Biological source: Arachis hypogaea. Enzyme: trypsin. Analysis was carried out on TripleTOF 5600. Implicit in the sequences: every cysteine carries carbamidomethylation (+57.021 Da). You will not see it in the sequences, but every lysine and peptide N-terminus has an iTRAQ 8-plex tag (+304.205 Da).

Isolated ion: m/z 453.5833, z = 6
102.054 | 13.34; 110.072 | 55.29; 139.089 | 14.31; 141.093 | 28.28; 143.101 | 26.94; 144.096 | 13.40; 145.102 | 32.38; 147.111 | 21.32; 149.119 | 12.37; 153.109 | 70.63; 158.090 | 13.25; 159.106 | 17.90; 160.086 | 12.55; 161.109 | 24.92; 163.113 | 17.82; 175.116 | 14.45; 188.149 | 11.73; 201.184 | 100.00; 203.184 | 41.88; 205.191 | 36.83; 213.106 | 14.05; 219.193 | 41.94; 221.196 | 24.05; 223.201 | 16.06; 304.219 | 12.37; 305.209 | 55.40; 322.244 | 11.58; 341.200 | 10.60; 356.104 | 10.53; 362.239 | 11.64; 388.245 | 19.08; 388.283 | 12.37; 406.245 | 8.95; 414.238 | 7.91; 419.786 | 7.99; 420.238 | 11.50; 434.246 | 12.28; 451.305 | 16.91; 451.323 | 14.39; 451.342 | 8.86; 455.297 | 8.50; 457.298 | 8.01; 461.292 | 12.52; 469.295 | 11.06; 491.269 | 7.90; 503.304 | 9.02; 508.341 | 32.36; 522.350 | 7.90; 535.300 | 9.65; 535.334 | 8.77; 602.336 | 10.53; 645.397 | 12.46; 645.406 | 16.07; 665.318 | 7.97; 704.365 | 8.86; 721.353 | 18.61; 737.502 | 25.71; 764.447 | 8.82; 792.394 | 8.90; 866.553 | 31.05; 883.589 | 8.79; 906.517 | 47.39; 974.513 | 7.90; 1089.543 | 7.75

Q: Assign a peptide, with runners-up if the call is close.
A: KEAKEEDEEAHGK (prob. 0.99)

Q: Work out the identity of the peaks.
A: 451.323 [y1 +K], 508.341 [y2 +G], 645.397 [y3 +H], 974.513 [y6 +EEA], 1089.543 [y7 +D], 737.502 [b1 +K], 866.553 [b2 +E], 469.295 [b3(2+) +A], 457.298 [b4(3+) +K], 414.238 [y5-H2O(2+)], 665.318 [y9-H2O(2+)], 102.054 [E immonium], 110.072 [H immonium], 305.209 [tag ion]

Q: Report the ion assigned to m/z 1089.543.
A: That's y7 at m/z 1089.543, in other words the last 7 residues (DEEAHGK), charge 1+.

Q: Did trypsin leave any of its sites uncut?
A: 2 left uncut: after K1 and K4.